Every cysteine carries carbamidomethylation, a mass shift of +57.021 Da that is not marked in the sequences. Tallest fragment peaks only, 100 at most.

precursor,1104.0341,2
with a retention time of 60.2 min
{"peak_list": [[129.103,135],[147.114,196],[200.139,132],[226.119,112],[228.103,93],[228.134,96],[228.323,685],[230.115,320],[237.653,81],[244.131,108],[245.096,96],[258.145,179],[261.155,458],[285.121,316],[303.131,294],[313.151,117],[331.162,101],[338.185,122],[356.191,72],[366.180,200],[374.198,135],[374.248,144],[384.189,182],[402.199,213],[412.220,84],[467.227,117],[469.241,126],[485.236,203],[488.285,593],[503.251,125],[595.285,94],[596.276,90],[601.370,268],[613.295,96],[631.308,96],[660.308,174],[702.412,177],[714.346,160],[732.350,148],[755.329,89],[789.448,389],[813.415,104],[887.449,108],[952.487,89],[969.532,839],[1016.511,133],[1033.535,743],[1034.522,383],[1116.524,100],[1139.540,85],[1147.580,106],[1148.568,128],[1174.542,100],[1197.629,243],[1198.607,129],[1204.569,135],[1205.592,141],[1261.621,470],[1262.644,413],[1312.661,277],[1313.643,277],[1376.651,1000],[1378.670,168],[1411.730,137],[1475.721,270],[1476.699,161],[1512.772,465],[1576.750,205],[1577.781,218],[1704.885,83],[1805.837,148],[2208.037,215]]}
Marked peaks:
* 147.114 = y_1+ +K
* 261.155 = y_2+ +N
* 488.285 = y_4+ +NI
* 601.370 = y_5+ +L
* 702.412 = y_6+ +T
* 789.448 = y_7+ +S
* 1033.535 = y_9+ +PM[+15.9949]
* 1147.580 = y_10+ +N
* 1261.621 = y_12+ +GG
* 1376.651 = y_13+ +D
* 1475.721 = y_14+ +V
* 1576.750 = y_15+ +T
* 303.131 = b_4+
* 402.199 = b_5+ +V
* 503.251 = b_6+ +T
* 631.308 = b_7+ +Q
* 732.350 = b_8+ +T
* 1174.542 = b_13+
* 129.103 = y_1-H2O+
* 244.131 = y_2-NH3+
* 1016.511 = y_9-NH3+
* 1197.629 = y_12-CH4SO+
* 1312.661 = y_13-CH4SO+
* 1411.730 = y_14-CH4SO+
* 1512.772 = y_15-CH4SO+
* 285.121 = b_4-H2O+
* 384.189 = b_5-H2O+
* 485.236 = b_6-H2O+
* 613.295 = b_7-H2O+
* 714.346 = b_8-H2O+
* 813.415 = b_9-H2O+
* 200.139 = internal LN-CO
* 228.134 = internal LN
* 230.115 = internal TQ
* 245.096 = internal PM[+15.9949]
* 258.145 = internal TGV
* 313.151 = internal TQT-H2O
* 331.162 = internal TQT
* 660.308 = internal PM[+15.9949]STLN
Hits:
1) GSTGVTQTVDGGNPM[+15.9949]STLNINK (98%)
Molecular formula: C89H151N27O36S | Monoisotopic mass: 2206.0536 Da | Mass error: +0.0 ppm | Bond coverage: 15 of 21 | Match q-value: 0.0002 | Protein match: Tfp pilus assembly protein PilW (NCTC10529_01295, A0AAX2J5G7) | Residues: 144-165 | Order taken from the database: G1-G4, P14-M15, N19-I20

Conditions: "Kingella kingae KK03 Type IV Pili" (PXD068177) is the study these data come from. Source species: Kingella kingae PYKK081. Conditions of this sample: strain: KK03; genotype: wild type; material: purified type IV pili; medium: chocolate agar. Enzyme used for proteolysis: trypsin. Measurements were performed with Orbitrap Exploris 480 as the instrument.